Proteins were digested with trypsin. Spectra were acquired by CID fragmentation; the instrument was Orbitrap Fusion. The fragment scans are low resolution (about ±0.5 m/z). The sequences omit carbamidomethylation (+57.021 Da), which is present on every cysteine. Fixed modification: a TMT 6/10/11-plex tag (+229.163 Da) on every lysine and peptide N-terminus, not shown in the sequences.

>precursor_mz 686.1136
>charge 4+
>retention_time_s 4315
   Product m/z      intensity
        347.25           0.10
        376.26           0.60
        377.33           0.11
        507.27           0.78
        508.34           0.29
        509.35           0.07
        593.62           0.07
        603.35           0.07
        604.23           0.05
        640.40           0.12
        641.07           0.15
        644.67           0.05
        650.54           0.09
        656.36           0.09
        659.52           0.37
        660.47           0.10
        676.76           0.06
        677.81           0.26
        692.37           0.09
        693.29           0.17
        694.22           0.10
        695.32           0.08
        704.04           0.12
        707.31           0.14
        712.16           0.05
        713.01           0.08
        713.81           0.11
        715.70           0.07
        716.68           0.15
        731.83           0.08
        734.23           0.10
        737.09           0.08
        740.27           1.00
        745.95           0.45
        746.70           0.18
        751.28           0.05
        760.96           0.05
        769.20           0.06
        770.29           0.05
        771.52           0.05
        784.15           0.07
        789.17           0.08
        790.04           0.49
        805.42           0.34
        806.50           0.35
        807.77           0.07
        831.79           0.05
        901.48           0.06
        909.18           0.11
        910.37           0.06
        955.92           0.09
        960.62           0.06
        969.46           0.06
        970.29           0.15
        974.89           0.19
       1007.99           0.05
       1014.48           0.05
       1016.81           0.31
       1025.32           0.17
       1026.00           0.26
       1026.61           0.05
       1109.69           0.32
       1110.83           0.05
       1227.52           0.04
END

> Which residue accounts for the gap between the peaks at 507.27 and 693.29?
The separation is 186.02, consistent with tryptophan (W) at residue mass 186.08.

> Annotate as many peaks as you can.
376.26 is y1 +K; 507.27 is y2 +M; 693.29 is y3 +W; 656.36 is y8++; 713.01 is y9++ +L; 1026.00 is y15++; 692.37 is b4; 805.42 is b5 +I; 659.52 is b10++; 909.18 is b14++; 974.89 is b15++ +M; 704.04 is y9-H2O++; 650.54 is b10-H2O++; 508.34 is y2 isotope

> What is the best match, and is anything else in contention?
FLSDIPSSQILQEEMTWMK, probability 99%

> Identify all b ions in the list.
b4, b5, b10, b14 and b15.